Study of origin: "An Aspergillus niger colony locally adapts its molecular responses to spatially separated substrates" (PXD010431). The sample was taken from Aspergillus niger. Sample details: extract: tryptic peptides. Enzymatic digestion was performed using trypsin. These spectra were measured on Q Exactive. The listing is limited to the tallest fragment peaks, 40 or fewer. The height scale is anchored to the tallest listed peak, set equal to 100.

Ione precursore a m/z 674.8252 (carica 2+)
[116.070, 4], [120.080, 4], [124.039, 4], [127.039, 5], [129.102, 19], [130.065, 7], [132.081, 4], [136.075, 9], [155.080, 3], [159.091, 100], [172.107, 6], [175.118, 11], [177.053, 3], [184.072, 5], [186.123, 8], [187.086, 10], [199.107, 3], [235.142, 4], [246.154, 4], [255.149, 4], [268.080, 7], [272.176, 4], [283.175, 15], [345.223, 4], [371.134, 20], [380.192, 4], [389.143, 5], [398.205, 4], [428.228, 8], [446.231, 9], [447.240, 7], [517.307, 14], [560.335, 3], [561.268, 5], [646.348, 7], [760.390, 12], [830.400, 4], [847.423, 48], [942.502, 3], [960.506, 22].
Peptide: DSWLSNEATVAR
Posterior probability: 99%
Modified residues: none
Molecular formula: C57H89N17O21
Calculated monoisotopic mass: 1347.6419 Da
Mass error: -4.5 ppm
Explained intensity: 60%
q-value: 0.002
Specificity: one end was not made by the enzyme
Peak assignments:
175.118 → y1
246.154 → y2
345.223 → y3
517.307 → y5
646.348 → y6
760.390 → y7
847.423 → y8
960.506 → y9
389.143 → b3
830.400 → y8-17
942.502 → y9-18
371.134 → b3-18
159.091 → immonium W